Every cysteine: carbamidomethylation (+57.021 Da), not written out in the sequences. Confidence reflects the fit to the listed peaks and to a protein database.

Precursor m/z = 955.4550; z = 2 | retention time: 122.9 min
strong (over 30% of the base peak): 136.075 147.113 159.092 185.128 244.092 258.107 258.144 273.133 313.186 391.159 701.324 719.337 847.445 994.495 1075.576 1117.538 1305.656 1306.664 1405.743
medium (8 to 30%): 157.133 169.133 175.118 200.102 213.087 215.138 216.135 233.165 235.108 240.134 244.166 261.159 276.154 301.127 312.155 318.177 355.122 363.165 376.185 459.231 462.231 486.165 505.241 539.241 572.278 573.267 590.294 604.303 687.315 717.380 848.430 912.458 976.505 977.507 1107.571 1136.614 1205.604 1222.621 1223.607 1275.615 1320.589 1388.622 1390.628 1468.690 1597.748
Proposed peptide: LAQEN(deam)MDLFKEQWEK 95%
Chemical formula: C85H128N20O28S | Calculated mass: 1908.8928 Da | Explained intensity: 48% | Bonds covered: 12 of 14 | Precursor neutral mass: 1908.895 Da | Stretches of unproven order: L1-A2, N5-M6
Ions assigned:
m/z 147.113: y1
m/z 157.133: a2
m/z 159.092: Imm-W
m/z 185.128: b2
m/z 200.102: int AQ
m/z 233.165: int LF-CO
m/z 258.107: int QE
m/z 258.144: y2-H2O
m/z 261.159: int LF
m/z 276.154: y2
m/z 313.186: b3
m/z 376.185: int DLF
m/z 462.231: y3
m/z 539.241: b5-H2O
m/z 572.278: y4-H2O
m/z 573.267: y4-NH3
m/z 590.294: y4
m/z 701.324: y5-H2O
m/z 719.337: y5
m/z 847.445: y6
m/z 976.505: y7-H2O
m/z 977.507: y7-H2O isotope
m/z 994.495: y7
m/z 1107.571: y8
m/z 1205.604: y9-NH3
m/z 1222.621: y9
m/z 1320.589: b11
m/z 1468.690: y11
m/z 1597.748: y12

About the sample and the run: Sample from Homo sapiens. Recorded for this sample: material: colon mucosa biopsy; clinical group: rheumatoid arthritis, gastrointestinal healthy; method: label-free LC-MS/MS, Q Exactive Plus, positive DDA. Digestion was done with trypsin. These are HCD spectra.